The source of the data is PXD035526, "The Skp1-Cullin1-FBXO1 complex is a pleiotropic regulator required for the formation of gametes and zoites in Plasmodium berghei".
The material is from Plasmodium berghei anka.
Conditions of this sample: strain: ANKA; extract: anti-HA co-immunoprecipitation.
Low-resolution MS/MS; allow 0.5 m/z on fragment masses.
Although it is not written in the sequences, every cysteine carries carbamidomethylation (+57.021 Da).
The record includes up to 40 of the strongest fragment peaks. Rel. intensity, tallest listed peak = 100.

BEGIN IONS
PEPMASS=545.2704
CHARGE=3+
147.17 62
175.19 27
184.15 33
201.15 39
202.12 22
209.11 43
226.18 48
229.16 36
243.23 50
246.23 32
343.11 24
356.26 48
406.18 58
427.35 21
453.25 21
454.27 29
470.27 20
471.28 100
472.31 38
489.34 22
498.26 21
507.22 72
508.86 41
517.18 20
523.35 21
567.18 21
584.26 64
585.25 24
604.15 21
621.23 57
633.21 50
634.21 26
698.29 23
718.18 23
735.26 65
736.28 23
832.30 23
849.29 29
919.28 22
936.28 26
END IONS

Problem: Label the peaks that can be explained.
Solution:
147.17 → y1
246.23 → y2
406.18 → y3
507.22 → y4
621.23 → y5
735.26 → y6
849.29 → y7
936.28 → y8
243.23 → b2
356.26 → b3
471.28 → b4
584.26 → b5
698.29 → b6
489.34 → y4-H2O
604.15 → y5-NH3
832.30 → y7-NH3
453.25 → b4-H2O
454.27 → b4-NH3
567.18 → b5-NH3
498.26 → b9-H2O++
472.31 → b4 13C
585.25 → b5 13C
736.28 → y6 13C

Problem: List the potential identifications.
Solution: NKIDINSNNNTCVK - firm